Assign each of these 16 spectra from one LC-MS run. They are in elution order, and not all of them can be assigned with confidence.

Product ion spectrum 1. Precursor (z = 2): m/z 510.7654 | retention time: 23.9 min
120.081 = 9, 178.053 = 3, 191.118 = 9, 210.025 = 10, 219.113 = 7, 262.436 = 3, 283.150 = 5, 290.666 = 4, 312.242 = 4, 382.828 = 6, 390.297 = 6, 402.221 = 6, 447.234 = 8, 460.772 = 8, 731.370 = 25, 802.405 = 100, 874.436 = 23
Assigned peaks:
447.234: y4
731.370: y7 +GNI
802.405: y8 +A
219.113: b2 +FA
191.118: a2
120.081: imm F
Possible identities:
#1 FAAGNINSAR | 90%
Mods: none
Precursor error: +1.4 ppm
Precursor neutral mass: 1019.516 Da
Residues the ladder does not order: F1-A2, G4-I6, N7-R10

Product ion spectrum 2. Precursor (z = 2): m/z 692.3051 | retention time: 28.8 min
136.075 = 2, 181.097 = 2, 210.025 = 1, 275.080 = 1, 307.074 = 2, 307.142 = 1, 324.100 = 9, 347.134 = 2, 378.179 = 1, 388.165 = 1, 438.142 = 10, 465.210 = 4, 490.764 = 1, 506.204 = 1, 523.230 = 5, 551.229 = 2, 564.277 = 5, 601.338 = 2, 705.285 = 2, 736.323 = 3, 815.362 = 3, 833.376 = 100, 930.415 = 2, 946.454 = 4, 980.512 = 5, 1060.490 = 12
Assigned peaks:
307.142: y2 +C[Carbamidomethyl]K
378.179: y3 +A
465.210: y4 +S
564.277: y5 +V
736.323: y7 +GD
833.376: y8 +P
946.454: y9 +I
1060.490: y10 +N
324.100: b2 +YC[Carbamidomethyl]
438.142: b3 +N
551.229: b4 +I
815.362: y8-18
523.230: a4
275.080: int. C[Carbamidomethyl]N
388.165: int. C[Carbamidomethyl]NI
136.075: imm Y
Possible identities:
#1 YC[Carbamidomethyl]NIPGDVSAC[Carbamidomethyl]K | 99%
Mods: carbamidomethylation on C2 and carbamidomethylation on C11
Precursor error: -0.2 ppm
Precursor neutral mass: 1382.596 Da
Residues the ladder does not order: Y1-C2, G6-D7, C11-K12

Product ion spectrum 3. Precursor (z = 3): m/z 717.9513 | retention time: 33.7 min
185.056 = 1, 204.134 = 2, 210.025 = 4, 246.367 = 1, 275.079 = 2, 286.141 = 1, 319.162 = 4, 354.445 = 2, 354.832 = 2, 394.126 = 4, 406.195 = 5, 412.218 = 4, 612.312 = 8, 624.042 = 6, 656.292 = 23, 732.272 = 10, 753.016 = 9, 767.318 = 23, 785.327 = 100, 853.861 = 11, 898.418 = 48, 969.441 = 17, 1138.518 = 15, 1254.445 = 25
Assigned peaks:
204.134: y2 +GK
319.162: y3 +D
406.195: y4 +S
656.292: y6 +SY
785.327: y7 +E
898.418: y8 +I
394.126: b3 +DDY
1254.445: b11
767.318: y7-18
275.079: int. NC[Carbamidomethyl]
Possible identities:
#1 DDYENC[Carbamidomethyl]NTGNAIESYSDGK | 90%
Mods: carbamidomethylation on C6
Precursor error: -0.7 ppm
Precursor neutral mass: 2150.832 Da
Residues the ladder does not order: D1-Y3, E4-A11, S14-Y15, G18-K19

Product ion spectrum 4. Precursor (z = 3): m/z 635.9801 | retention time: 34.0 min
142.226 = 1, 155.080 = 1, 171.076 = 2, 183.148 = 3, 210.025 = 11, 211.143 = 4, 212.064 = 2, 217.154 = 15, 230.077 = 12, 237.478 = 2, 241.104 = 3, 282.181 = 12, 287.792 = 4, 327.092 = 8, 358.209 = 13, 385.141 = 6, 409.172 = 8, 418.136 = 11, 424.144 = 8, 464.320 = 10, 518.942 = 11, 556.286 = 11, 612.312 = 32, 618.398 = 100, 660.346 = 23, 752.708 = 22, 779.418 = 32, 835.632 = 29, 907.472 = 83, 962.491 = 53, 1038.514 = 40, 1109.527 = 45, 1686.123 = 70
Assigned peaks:
358.209: y3 +PNK
779.418: y7
907.472: y9 +GA
1038.514: y10 +M
660.346: y13(2+) +PLA
230.077: b2 +DN
212.064: b2-18
327.092: b3-17
282.181: int. PLA
Possible identities:
#1 DNNAATPLAMGAGHINPNK | 90%
Mods: none
Precursor error: +1.1 ppm
Precursor neutral mass: 1904.918 Da
Residues the ladder does not order: D1-N2, N3-T6, P7-A9, G11-A12, G13-N16, P17-K19

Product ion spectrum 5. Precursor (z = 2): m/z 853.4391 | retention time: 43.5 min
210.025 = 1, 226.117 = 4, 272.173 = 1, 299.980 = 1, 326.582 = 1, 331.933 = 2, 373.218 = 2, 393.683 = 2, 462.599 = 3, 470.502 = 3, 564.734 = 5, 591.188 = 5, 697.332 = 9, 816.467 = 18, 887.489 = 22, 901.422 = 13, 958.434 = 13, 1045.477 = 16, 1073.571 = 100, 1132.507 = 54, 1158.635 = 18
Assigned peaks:
272.173: y2 +PR
373.218: y3 +T
816.467: y8
887.489: y9 +A
1073.571: y10 +W
Possible identities:
#1 YGGNQLWASGTVVTPR | 90%
Mods: none
Precursor error: +3.1 ppm
Precursor neutral mass: 1704.864 Da
Residues the ladder does not order: Y1-L6, S9-V13, P15-R16

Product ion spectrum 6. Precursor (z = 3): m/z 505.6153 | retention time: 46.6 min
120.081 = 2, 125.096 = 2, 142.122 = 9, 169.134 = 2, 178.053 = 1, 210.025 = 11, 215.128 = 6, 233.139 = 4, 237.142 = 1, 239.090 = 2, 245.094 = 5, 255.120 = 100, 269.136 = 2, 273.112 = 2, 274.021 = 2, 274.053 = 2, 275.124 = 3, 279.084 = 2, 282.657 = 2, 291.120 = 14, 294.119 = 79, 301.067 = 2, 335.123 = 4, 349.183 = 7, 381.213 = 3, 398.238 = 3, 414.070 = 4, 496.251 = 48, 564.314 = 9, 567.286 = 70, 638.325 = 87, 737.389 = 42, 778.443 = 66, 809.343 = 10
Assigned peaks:
349.183: y3 +SSR
496.251: y4 +F
567.286: y5 +A
638.325: y6 +A
737.389: y7 +V
398.238: b4
778.443: b8
381.213: b4-17
564.314: b6-18
120.081: imm F
Possible identities:
#1 LGVQPSPVVAAFSSR | 90%
Mods: none
Precursor error: -0.8 ppm
Precursor neutral mass: 1513.824 Da
Residues the ladder does not order: L1-Q4, P5-V8, S13-R15

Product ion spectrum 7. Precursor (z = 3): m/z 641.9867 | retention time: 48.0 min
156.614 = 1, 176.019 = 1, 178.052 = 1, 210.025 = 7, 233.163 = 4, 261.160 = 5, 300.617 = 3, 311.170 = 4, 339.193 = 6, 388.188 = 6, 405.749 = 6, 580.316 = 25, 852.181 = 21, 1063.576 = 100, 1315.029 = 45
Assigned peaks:
580.316: y6
1063.576: y11
388.188: b3 +[Gln->pyro-Glu]-QYI
Possible identities:
#1 [Gln->pyro-Glu]-QYIASNSNPTATIAFGGTK | 60%
Precursor neutral mass: 1922.938 Da

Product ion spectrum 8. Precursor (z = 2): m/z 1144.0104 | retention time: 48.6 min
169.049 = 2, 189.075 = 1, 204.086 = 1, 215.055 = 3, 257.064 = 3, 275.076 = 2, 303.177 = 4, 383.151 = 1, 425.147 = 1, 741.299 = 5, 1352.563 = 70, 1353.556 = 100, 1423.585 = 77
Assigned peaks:
303.177: y2 +QR
741.299: y5 +C[Carbamidomethyl]YD
1352.563: y11
1423.585: y12 +A
425.147: b3 +YC[Carbamidomethyl]T
1353.556: y11 isotope
Possible identities:
#1 YC[Carbamidomethyl]TILNVAPGDNLDC[Carbamidomethyl]YDQR | 90%
Mods: carbamidomethylation on C2 and carbamidomethylation on C15
Precursor error: +0.8 ppm
Precursor neutral mass: 2286.006 Da
Residues the ladder does not order: Y1-T3, I4-V7, P9-D14, C15-D17, Q18-R19

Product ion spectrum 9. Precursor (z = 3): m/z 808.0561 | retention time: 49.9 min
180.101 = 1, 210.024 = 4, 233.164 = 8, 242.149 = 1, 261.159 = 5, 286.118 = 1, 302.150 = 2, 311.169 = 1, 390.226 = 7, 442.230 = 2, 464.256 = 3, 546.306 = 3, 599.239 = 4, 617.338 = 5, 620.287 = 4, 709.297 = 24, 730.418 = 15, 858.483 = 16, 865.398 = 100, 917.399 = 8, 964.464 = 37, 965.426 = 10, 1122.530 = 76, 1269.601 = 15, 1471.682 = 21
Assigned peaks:
865.398: y8
964.464: y9 +V
1122.530: y11 +GT
1269.601: y12 +F
261.159: b2 +FL
233.164: a2
242.149: int. LQ
442.230: int. EALQ
Possible identities:
#1 FLEALQSYSNFGTVGSTDDSKR | 60%
Precursor neutral mass: 2421.146 Da

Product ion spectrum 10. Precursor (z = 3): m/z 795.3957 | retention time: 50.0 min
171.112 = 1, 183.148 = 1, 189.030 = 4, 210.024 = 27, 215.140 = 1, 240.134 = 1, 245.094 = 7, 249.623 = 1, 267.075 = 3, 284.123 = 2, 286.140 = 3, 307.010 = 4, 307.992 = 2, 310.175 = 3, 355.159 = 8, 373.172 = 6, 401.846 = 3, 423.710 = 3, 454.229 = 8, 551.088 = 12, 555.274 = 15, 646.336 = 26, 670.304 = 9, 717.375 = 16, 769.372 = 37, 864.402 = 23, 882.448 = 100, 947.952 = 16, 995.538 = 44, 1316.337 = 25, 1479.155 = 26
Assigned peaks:
310.175: y2 +YK
555.274: y5 +SGT
670.304: y6 +D
769.372: y7 +V
882.448: y8 +L
995.538: y9 +I
171.112: b2 +AV
286.140: b3 +D
373.172: b4 +S
947.952: y18-18(2+)
355.159: b4-18
454.229: b5-18
215.140: int. TL
Possible identities:
#1 AVDSVPDDSSTTTLILVDSGTYK | 90%
Mods: none
Precursor error: +0.4 ppm
Precursor neutral mass: 2383.165 Da
Residues the ladder does not order: A1-V2, V5-L14, S19-T21, Y22-K23

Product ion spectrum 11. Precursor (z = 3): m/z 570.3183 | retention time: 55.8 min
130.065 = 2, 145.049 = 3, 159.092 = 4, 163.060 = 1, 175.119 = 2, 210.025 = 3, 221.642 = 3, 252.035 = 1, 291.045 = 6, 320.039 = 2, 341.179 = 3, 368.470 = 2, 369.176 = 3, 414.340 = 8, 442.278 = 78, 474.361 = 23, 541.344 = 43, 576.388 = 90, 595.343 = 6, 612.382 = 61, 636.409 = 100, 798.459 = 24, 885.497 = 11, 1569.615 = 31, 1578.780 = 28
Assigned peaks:
175.119: y1 +R
442.278: y4 +PLG
221.642: y4(2+)
541.344: y5 +V
612.382: y6 +A
798.459: y7 +W
885.497: y8 +S
369.176: b4-18
595.343: b6-18
159.092: imm W
Possible identities:
#1 EGTVLLGGPSWAVPLGR | 90%
Mods: none
Precursor error: +1.3 ppm
Precursor neutral mass: 1707.933 Da
Residues the ladder does not order: E1-P9, P14-G16

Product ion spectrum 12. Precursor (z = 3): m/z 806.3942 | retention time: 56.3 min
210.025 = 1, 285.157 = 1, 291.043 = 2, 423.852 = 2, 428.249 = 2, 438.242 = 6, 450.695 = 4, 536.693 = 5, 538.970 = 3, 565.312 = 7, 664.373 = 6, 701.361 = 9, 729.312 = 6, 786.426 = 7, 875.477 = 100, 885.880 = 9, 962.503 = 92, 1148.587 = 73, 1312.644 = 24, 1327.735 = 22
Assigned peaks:
565.312: y4
664.373: y5 +V
875.477: y7 +PN
438.242: y7(2+)
962.503: y8 +S
1148.587: y9 +W
285.157: int. VGQ
701.361: int. PNVNIY
Possible identities:
#1 AMYNVGQAGLTYWSPNVNIYR | 90%
Mods: none
Precursor error: -1.1 ppm
Precursor neutral mass: 2416.161 Da
Residues the ladder does not order: A1-Y12, P15-N16, N18-R21

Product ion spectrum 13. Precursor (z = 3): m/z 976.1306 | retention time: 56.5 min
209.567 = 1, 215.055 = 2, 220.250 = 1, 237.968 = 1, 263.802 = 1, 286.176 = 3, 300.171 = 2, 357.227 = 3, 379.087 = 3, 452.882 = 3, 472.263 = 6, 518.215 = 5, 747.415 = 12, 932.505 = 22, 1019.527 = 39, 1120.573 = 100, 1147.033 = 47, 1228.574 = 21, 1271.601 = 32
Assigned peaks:
747.415: y7
1019.527: y10 +SGQ
1120.573: y11 +T
286.176: b3 +TAL
300.171: int. LW
Possible identities:
#1 TALWYWM[Oxidation]NNC[Carbamidomethyl]HSLITSGQGFGPTIR | 90%
Mods: oxidation on M7 and carbamidomethylation on C10
Precursor error: +0.3 ppm
Precursor neutral mass: 2925.370 Da
Residues the ladder does not order: T1-L3, W4-I14, S16-Q18, G19-R25

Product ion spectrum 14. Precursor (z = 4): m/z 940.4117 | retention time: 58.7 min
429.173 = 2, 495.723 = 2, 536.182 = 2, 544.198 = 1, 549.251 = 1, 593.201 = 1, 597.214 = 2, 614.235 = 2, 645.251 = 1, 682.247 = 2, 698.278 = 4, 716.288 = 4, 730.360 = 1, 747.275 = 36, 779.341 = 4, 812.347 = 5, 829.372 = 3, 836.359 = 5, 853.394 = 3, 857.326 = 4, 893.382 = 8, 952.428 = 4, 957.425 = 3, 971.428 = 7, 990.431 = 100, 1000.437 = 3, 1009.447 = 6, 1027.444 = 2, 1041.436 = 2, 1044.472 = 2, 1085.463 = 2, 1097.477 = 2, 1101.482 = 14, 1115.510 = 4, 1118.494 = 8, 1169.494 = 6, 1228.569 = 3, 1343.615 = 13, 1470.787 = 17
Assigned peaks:
779.341: y6
836.359: y7 +G
893.382: y8 +G
990.431: y9 +P
495.723: y9(2+)
1118.494: y10 +Q
971.428: y19(2+)
429.173: b4
544.198: b5 +D
645.251: b6 +T
716.288: b7 +A
829.372: b8 +L
957.425: b9 +Q
1044.472: b10 +S
1115.510: b11 +A
1228.569: b12 +L
1343.615: b13 +D
1101.482: y10-17
698.278: b7-18
812.347: b8-17
1027.444: b10-17
1097.477: b11-18
536.182: int. PC[Carbamidomethyl]YD
Possible identities:
#1 NNAEDTALQSALDWAC[Carbamidomethyl]GPGGANC[Carbamidomethyl]GPIQPGGPC[Carbamidomethyl]YDPK | 90%
Mods: carbamidomethylation on C16, carbamidomethylation on C23 and carbamidomethylation on C32
Precursor error: -0.5 ppm
Precursor neutral mass: 3757.618 Da
Residues the ladder does not order: N1-E4, W14-G17, P18-I26, P31-K36

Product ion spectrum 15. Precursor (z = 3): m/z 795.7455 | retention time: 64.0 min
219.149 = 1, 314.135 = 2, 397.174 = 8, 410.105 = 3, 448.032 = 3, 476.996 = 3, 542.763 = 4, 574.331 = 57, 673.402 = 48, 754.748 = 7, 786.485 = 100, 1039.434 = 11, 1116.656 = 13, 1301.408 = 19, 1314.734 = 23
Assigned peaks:
574.331: y5
673.402: y6 +V
786.485: y7 +L
219.149: a2
314.135: int. PTD
Possible identities:
#1 FVWQSFNYPTDTLLVGQTLR | 60%
Precursor neutral mass: 2384.215 Da

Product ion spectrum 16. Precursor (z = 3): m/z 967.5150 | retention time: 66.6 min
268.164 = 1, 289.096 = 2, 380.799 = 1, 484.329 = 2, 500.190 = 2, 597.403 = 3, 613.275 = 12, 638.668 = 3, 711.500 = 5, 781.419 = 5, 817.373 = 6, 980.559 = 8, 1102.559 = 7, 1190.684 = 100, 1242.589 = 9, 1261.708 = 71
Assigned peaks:
980.559: y9
1190.684: y11 +PL
1261.708: y12 +A
289.096: b2 +C[Carbamidomethyl]Q
817.373: b6
500.190: b4-18
613.275: b5-18
Possible identities:
#1 C[Carbamidomethyl]QQTIWPGLLSNAGIAPLSTTGFVLQK | 60%
Precursor neutral mass: 2899.523 Da

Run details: Digestion: trypsin. Source instrument: Q Exactive.